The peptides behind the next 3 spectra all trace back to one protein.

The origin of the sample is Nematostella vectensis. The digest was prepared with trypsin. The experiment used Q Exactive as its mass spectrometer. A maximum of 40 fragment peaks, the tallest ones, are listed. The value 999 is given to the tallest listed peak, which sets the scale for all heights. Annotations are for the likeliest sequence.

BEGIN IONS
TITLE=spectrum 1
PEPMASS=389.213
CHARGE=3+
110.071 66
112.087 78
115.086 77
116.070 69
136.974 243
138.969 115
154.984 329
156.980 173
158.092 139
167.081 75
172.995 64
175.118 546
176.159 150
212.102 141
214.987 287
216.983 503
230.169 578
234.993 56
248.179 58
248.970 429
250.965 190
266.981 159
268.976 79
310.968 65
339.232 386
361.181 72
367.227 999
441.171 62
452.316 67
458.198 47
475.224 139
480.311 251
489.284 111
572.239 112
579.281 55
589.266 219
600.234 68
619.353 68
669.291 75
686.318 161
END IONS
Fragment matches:
ion	m/z
y1	175.12
y3	361.18
y4	475.22
y5	589.27
y6	686.32
b1	367.23
b2	480.31
y1-NH3	158.09
y4-NH3	458.20
y5-NH3	572.24
y6-NH3	669.29
a1	339.23
a2	452.32
internal-PN	212.10
imm(H)	110.07
imm(R-NH3)	112.09
tag ion	230.17
Best candidate: [+229.1629]-HLPNNADR [secure]

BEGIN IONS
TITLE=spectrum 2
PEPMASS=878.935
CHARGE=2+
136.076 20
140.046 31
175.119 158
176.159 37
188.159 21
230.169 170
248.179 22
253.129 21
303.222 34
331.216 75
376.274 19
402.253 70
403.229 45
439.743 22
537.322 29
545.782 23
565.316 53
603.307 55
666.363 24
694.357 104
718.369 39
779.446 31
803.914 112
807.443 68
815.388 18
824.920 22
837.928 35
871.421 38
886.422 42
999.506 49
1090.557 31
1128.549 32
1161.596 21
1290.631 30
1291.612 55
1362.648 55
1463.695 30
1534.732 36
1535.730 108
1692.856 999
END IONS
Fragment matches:
ion	m/z
y1	175.12
y3	403.23
y5	603.31
b1	331.22
b2	402.25
b3	565.32
b4	694.36
b5	807.44
y7-CH4SO	815.39
y8-CH4SO	886.42
y9-CH4SO	999.51
y10-CH4SO	1128.55
y11-CH4SO	1291.61
y12-CH4SO	1362.65
b8-CH4SO	1090.56
b9-CH4SO	1161.60
b10-CH4SO	1290.63
a1	303.22
a3	537.32
a4	666.36
a5	779.45
imm(Y)	136.08
tag ion	230.17
Best candidate: [+229.1629]-TAYEIAM[+15.9949]EAEVER [secure]

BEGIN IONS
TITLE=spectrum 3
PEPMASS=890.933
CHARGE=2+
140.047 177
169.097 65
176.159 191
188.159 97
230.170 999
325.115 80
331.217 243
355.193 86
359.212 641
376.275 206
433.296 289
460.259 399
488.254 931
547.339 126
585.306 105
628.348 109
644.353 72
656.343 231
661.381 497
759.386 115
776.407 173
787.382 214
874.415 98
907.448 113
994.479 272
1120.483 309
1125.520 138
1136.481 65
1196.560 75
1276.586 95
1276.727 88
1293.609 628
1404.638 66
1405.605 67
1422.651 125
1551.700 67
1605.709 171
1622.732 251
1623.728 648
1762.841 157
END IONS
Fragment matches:
ion	m/z
y1	376.28
y2	433.30
y3	547.34
y4	661.38
y5	776.41
y6	907.45
y7	994.48
y8	1125.52
y9	1196.56
y10	1293.61
y11	1422.65
b1	359.21
b2	488.25
b3	585.31
b4	656.34
b5	787.38
b6	874.42
b8	1120.48
y4-NH3	644.35
y5-NH3	759.39
y10-NH3	1276.59
y11-H2O	1404.64
a1	331.22
a2	460.26
a4	628.35
internal-PA	169.10
tag ion	230.17
Best candidate: [+229.1629]-EEPAMSMDNNGK[+229.1629] [secure]

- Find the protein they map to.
  Coatomer subunit beta' (NEMVEDRAFT_v1g239070, A7RL77).

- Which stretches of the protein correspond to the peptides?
  EEPAMSMDNNGK (302-313), TAYEIAMEAEVER (655-667), HLPNNADR (825-832).

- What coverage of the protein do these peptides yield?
  Out of 966 residues, 33; that is 3%.